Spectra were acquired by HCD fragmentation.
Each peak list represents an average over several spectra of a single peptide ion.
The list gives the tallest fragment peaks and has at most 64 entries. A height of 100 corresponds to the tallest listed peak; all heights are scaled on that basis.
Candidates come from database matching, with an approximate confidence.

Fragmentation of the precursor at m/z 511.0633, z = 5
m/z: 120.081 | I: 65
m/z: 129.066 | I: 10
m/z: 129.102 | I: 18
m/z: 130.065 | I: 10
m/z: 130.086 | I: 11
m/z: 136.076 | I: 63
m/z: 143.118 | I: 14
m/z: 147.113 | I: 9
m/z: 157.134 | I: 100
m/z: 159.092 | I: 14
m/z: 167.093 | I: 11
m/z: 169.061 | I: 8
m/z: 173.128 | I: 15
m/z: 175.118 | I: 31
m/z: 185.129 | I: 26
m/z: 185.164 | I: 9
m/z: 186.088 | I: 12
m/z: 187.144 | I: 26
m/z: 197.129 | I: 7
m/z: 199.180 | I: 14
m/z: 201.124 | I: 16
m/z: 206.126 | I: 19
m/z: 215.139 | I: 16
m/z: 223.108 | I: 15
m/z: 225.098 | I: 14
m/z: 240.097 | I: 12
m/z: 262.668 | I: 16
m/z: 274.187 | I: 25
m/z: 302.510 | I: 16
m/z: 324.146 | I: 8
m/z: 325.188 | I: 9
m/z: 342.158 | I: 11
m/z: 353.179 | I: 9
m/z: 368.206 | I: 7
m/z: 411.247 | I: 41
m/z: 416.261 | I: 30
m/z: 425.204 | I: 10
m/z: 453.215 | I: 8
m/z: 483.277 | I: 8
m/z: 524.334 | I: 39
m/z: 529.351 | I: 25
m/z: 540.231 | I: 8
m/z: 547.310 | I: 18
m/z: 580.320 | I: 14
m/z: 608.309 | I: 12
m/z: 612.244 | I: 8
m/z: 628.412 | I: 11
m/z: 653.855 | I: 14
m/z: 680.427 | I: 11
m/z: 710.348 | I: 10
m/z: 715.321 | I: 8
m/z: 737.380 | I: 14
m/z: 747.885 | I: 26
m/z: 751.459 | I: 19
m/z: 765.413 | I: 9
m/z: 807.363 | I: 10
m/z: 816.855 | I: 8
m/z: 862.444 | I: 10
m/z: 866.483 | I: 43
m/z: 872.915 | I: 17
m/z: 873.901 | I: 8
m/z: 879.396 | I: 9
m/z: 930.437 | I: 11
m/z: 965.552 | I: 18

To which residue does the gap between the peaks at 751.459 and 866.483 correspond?
Here the gap is 115.024, a match for aspartate (D) with its residue mass of 115.027.

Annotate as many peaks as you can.
y_1 (175.118), y_2 (274.187), y_3 (411.247), y_3++ (206.126), y_4 (524.334), y_4++ (262.668), y_6 (680.427), y_7 (751.459), y_8 (866.483), y_9 (965.552), y_9++ (483.277), y_10+++ (368.206), y_11++ (580.320), y_12++ (653.855), y_14++ (747.885), b_2 (185.129), a_2 (157.134), AG internal (129.066), LS-CO internal (173.128), LS internal (201.124), SH internal (225.098), FGH internal (342.158), LDSH internal (453.215), imm F (120.081), imm Y (136.076)

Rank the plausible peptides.
ALLDSHGLSYGMFGHVDAGVLHVR, 0.99